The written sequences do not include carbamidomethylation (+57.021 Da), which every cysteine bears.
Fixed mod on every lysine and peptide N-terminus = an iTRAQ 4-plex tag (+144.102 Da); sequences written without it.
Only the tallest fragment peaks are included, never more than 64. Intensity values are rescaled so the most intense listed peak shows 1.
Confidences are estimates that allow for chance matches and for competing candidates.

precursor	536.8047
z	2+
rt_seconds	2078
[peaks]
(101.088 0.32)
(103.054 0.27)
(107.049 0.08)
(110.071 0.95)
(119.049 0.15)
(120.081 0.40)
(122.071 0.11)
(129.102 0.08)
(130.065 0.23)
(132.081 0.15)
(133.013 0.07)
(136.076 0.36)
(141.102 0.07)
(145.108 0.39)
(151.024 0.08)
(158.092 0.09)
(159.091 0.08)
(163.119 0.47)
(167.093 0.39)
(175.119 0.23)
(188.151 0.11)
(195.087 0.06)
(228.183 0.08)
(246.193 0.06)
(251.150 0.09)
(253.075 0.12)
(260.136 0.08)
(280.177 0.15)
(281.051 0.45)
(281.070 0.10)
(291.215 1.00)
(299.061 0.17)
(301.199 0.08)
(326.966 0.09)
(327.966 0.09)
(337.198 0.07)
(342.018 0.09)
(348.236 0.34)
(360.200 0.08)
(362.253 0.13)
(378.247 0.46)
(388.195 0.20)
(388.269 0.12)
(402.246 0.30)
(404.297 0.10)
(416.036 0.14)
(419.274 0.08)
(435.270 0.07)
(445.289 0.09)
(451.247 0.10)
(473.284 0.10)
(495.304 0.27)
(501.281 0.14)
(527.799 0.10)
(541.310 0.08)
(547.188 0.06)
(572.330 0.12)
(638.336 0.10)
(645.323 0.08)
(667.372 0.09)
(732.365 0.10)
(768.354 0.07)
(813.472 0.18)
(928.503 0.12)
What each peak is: y1 +R = 175.12 | y3 +IF = 435.27 | y4 +H = 572.33 | y7 +GAI = 813.47 | b1 +N[Deamidated] = 260.14 | b3 +GA = 388.20 | b4 +I = 501.28 | b5 +H = 638.34 | y1-NH3 = 158.09 | a3 = 360.20 | a4 = 473.28 | precursor-H2O++ = 527.80 | H immonium = 110.07 | F immonium = 120.08 | intact tag = 145.11
Best match: N[Deamidated]GAIHIFR
Probability: 0.55
Runners-up: none found

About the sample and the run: Sample source (organism): Homo sapiens. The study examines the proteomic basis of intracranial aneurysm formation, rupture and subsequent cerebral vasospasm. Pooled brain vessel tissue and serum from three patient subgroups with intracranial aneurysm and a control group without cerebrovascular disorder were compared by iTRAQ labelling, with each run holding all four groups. Sample details: material: brain vessel tissue; groups in itraq mix: control and three intracranial aneurysm subgroups (pooled). Digestion was done with trypsin. Instrument: LTQ Orbitrap, HCD.